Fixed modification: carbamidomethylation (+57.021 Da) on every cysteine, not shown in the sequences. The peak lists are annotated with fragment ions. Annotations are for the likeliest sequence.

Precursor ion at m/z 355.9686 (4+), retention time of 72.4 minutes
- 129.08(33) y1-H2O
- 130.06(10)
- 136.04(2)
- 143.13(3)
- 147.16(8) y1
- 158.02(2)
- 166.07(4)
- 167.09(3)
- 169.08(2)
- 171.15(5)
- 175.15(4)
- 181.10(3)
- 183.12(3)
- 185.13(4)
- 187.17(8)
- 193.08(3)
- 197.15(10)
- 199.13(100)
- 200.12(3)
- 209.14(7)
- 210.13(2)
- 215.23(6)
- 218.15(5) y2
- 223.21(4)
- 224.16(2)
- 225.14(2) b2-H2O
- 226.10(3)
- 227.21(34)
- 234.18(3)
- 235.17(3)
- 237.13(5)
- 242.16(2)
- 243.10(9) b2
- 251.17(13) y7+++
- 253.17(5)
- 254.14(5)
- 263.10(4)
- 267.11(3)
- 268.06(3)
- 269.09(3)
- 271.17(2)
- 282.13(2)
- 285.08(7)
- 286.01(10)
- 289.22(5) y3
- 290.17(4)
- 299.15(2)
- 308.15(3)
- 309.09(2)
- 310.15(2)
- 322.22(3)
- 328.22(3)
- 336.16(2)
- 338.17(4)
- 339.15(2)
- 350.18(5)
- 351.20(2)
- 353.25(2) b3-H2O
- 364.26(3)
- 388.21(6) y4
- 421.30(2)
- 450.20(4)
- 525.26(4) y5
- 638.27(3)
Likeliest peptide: EIKPTTILHVAAK (99%)
Molecular formula: C65H113N17O18
Mass error: +0.2 ppm
Bond coverage: 7 of 12
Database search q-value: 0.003

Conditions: Taxonomy: Escherichia coli. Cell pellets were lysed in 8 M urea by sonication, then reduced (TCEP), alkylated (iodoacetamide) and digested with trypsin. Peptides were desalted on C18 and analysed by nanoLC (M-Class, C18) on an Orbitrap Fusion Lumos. Conditions of this sample: material: cells. The proteins had been digested by trypsin. The instrument used was Orbitrap Fusion Lumos. Fragments were measured at unit resolution, so match them within 0.5 m/z.